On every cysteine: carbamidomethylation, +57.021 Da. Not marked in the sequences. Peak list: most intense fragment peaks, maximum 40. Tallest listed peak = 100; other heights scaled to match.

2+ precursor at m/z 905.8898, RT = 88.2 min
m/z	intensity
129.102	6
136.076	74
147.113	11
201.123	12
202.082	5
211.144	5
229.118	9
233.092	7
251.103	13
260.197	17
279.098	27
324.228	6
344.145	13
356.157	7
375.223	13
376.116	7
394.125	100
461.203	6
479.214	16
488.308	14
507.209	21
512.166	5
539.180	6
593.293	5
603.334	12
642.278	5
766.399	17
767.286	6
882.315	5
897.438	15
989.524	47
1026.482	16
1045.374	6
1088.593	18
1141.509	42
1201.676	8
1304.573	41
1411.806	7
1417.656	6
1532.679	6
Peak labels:
  129.102 y1-18
  136.076 immonium Y
  147.113 y1
  201.123 internal-DL-28
  229.118 internal-DL
  251.103 a2
  260.197 y2
  279.098 b2
  344.145 internal-DDL
  375.223 y3
  376.116 b3-18
  394.125 b3
  479.214 a4
  488.308 y4
  507.209 b4
  539.180 internal-YDEM
  603.334 y5
  766.399 y6
  767.286 b6-18
  897.438 y7
  1026.482 y8
  1045.374 b8
  1141.509 y9
  1304.573 y10
  1417.656 y11
  1532.679 y12
Call: YDDLYDEMYDLDIK
How sure: 99%
Alternatives: nothing close
Mass error: -0.2 ppm | Intensity explained: 79% | Backbone bonds with an ion: 12 of 13 | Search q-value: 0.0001 | Measured neutral mass: 1809.765 Da | Residues whose order the peaks leave open: Y1-D2

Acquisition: The sample was taken from Marchantia polymorpha. Conditions of this sample: run type: fraction series; material: thallus with rhizoids; pooled conditions: Tak-1, Tak-2, Mpfer-1, Mpmri-1; extract: strong cation exchange fractionation; fraction: SCX fraction 5. Peptides were generated by digestion with trypsin. Tandem mass spectra were obtained on Q Exactive Plus by means of HCD fragmentation.